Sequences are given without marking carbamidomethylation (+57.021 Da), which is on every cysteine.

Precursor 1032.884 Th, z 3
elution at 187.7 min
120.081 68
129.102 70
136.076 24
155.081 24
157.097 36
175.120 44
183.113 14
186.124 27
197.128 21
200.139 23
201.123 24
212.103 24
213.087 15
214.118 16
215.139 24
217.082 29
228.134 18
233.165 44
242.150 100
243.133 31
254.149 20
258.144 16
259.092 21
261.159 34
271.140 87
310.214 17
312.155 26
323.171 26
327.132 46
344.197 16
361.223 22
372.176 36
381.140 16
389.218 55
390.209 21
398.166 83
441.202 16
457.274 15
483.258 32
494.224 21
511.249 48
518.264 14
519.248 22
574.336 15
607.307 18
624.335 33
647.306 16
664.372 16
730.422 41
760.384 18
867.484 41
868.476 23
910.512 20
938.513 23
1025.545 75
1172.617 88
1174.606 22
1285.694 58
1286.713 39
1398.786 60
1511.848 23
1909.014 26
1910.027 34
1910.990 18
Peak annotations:
y1 +R 175.12
y5 574.34
y7 +GV 730.42
y8 +H 867.48
y9 +A 938.51
y10 +S 1025.55
y11 +F 1172.62
y12 +I 1285.69
y13 +L 1398.79
y14 +I 1511.85
y18 1909.01
b3 +GAI 242.15
b4 +F 389.22
b7 +IEE 760.38
a4 361.22
internal VPD 312.16
internal PDN 327.13
internal IEE 372.18
internal PDNA 398.17
internal PDNAI 511.25
internal FIEE 519.25
internal PDNAIL 624.34
imm. F 120.08
y18 isotope 1910.03
Call: GAIFIEEISEVPDNAILIFSAHGVSQAIR
Conf.: confident, 99%
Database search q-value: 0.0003 | Organism: Proteus mirabilis | Residues whose order the peaks leave open: G1-I3, I5-E7, I8-V11, P12-A15, G23-V24, S25-I28

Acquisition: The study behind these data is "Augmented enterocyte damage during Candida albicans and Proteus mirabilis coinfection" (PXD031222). Species in the dataset: Candida albicans and Proteus mirabilis HI4320. Sample details: strain: HI4320; medium: KBM cell culture medium; treatment: none (unconditioned medium); time: 5 h. For digestion, trypsin was used. Tandem mass spectra were obtained on Q Exactive HF.